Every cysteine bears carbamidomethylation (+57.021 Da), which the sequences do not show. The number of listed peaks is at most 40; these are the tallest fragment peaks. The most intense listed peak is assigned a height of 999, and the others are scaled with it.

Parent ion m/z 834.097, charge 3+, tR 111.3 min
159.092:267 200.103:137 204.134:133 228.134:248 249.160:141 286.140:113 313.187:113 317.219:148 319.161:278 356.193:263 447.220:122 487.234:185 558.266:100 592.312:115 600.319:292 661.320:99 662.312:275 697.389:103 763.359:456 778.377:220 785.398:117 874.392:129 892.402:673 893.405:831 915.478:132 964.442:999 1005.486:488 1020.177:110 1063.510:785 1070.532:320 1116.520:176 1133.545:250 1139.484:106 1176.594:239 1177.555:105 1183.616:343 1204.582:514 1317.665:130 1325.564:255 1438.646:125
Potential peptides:
1) VQQMIGQIDGLIAQLETSQQN[+0.9840]GK, probability 0.99
PTMs: deamidation on N21; Formula: C105H178N30O38S; Theoretical neutral mass: 2499.2639 Da; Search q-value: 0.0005; Neutral mass: 2499.269 Da; Residues the ladder does not order: V1-Q2, G6-Q7, I8-G10, S18-Q19, G22-K23
Ions assigned: 204.134 = y2 +GK | 319.161 = y3 +N[+0.9840] | 447.220 = y4 +Q | 662.312 = y6 +SQ | 763.359 = y7 +T | 892.402 = y8 +E | 1005.486 = y9 +L | 1133.545 = y10 +Q | 1204.582 = y11 +A | 1317.665 = y12 +I | 228.134 = b2 +VQ | 356.193 = b3 +Q | 487.234 = b4 +M | 600.319 = b5 +I | 785.398 = b7 +GQ | 1070.532 = b10 +IDG | 1183.616 = b11 +L | 874.392 = y8-18 | 1116.520 = y10-17 | 558.266 = y10-18^2 | 200.103 = int AQ | 286.140 = int IDG | 313.187 = int IAQ

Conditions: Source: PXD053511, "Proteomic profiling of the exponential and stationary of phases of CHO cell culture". Sample organism: Cricetulus griseus. Cells treated briefly with cycloheximide, pelleted, RIPA lysis with sonication, semi-automated SP3 tryptic digestion; nano-LC C18 (50 cm PepMap) 140 min gradient, Orbitrap Eclipse positive-mode DDA with HCD, Orbitrap MS2. Recorded for this sample: strain: CHO-K1GS (non-antibody producing); material: cell pellet; medium: CD FortiCHO with 4 mM L-glutamine; treatment: cycloheximide before harvest; dose: 100 µg/ml for 5 min; time: 96 h (exponential phase). Protease for the digest: trypsin. Fragmentation by HCD; spectra measured on Orbitrap Eclipse.